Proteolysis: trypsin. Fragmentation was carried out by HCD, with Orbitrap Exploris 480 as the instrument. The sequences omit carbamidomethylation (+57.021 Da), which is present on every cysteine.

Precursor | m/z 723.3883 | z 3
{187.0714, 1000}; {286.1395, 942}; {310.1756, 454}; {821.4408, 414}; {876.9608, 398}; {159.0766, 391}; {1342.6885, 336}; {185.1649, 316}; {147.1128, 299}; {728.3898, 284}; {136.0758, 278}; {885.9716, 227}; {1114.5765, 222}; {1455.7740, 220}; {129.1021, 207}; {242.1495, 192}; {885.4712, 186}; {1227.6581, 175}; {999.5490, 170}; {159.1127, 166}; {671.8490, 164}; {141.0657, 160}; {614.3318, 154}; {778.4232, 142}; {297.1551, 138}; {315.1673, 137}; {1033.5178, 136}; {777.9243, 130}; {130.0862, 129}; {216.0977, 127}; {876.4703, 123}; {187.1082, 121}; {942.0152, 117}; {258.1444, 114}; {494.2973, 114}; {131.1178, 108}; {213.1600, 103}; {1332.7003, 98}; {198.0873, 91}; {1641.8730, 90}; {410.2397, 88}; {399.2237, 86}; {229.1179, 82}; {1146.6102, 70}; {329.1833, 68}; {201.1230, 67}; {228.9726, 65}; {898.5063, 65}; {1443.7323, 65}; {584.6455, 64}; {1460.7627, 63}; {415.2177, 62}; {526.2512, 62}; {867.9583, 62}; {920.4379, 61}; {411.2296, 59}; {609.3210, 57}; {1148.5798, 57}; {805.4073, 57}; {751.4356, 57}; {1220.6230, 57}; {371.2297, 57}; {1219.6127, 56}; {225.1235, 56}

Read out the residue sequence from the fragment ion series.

The neutral mass calculated from the precursor m/z 723.3883 and charge 3+ is 2167.143 Da.

The y ions, taken from the C-terminus, build up from water plus a proton (19.018):
y1 147.1128: +128.0950 = K
y2 310.1756: +163.0628 = Y
y4 494.2973: +184.1217 = possibly A + L/I
y5 609.3210: +115.0237 = D
y6 751.4356: +142.1146 = K(+14.02)
y7 898.5063: +147.0707 = F
y8 999.5490: +101.0427 = T
y9 1114.5765: +115.0275 = D
y10 1227.6581: +113.0816 = L/I
y11 1342.6885: +115.0304 = D
y12 1455.7740: +113.0855 = L/I
y(n) 1641.8730: +186.0990 = possibly W, or S + V
MH+ exceeds the last y ion by 526.28, corresponding to unidentified residues

b series | from N-terminus | start H+ (1.007):
b(n) 187.0714: +186.0641 = possibly W, or A + D, or E + G
b(n) 286.1395: +99.0681 = V
b(n) 399.2237: +113.0842 = L/I

From b 399.2237, y 1641.8730 and the neutral mass: 128.06 = Q

Sequence with mass gaps: <gap 186.0641>VLQ<gap 186.0990>LDLDTFK[Methyl]D<gap 184.1217>YK. Each L may be isoleucine.

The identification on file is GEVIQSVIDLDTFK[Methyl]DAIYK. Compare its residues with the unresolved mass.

186.0641 Da is GE, whose residues add up to 186.064.
186.0990 Da is SV, whose residues add up to 186.100.
184.1217 Da is AI, whose residues add up to 184.121.
Total: 2167.141 Da calculated, 2167.143 Da from the precursor.

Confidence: 0.85
Marked peaks:
b2	187.0714
b3	286.1395
y2	310.1756
y14++	821.4408
y15-NH3++	876.9608
a2	159.0766
y11	1342.6885
int(VI-CO)	185.1649
y1	147.1128
y12++	728.3898
Imm-Y	136.0758
y15++ M+1	885.9716
y9	1114.5765
y12	1455.7740
y1-H2O	129.1021
int(IQ)	242.1495
y15++	885.4712
y10	1227.6581
y8	999.5490
int(SV-CO)	159.1127
y11++	671.8490
y10++	614.3318
y13++ M+1	778.4232
int(QSV-H2O)	297.1551
int(QSV)	315.1673
y13++	777.9243
y1-NH3	130.0862
int(QS)	216.0977
y15-H2O++	876.4703
int(SV)	187.1082
y16++	942.0152
a3	258.1444
y4	494.2973
int(VI)	213.1600
int(QS-H2O)	198.0873
y14	1641.8730
b4	399.2237
int(EV)	229.1179
int(IQS)	329.1833
int(EV-CO)	201.1230
y7	898.5063
int(SVID)	415.2177
y5	609.3210
y6	751.4356
a4	371.2297